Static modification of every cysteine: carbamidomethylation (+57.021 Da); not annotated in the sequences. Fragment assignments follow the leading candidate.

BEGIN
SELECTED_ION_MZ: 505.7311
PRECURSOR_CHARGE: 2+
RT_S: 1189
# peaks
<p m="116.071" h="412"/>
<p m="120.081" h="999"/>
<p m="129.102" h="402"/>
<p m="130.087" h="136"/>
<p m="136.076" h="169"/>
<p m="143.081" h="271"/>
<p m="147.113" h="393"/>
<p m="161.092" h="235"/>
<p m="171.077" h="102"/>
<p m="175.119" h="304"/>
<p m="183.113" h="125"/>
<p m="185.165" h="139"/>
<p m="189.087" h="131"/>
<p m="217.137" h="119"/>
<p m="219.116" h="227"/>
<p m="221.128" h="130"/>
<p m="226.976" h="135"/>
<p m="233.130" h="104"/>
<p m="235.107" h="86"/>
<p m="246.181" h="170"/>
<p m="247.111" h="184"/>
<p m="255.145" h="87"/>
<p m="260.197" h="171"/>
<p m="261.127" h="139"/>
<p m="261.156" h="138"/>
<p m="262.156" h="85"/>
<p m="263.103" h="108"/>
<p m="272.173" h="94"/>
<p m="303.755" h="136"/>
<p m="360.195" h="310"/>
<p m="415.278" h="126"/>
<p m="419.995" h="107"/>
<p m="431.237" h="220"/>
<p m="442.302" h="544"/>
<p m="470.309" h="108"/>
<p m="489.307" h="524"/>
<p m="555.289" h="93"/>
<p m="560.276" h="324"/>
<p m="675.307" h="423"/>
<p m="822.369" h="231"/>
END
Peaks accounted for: 175.119: y1 +R, 360.195: y3 +NA, 431.237: y4 +A, 560.276: y5 +E, 675.307: y6 +D, 822.369: y7 +F, 189.087: b2 +ST, 171.077: b2-H2O, 161.092: a2, 120.081: Imm-F
Hits:
- STFDEANAR: near certain, 99%
Modifications: none
Molecular formula: C41H63N13O17
Error: +1.1 ppm
Bond coverage: 6 of 8
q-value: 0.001
From protein: Menage a trois, isoform A (metro, A1Z8G0)
Taxon: Drosophila melanogaster
Precursor neutral mass: 1009.448 Da
Residues the ladder does not order: S1-T2, N7-A8

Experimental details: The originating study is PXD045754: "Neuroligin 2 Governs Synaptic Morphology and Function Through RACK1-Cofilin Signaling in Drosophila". organism=Drosophila melanogaster. Sample details: extract: affinity pull-down. The peptides result from digestion with trypsin. Mass spectrometer Q Exactive, fragmentation HCD.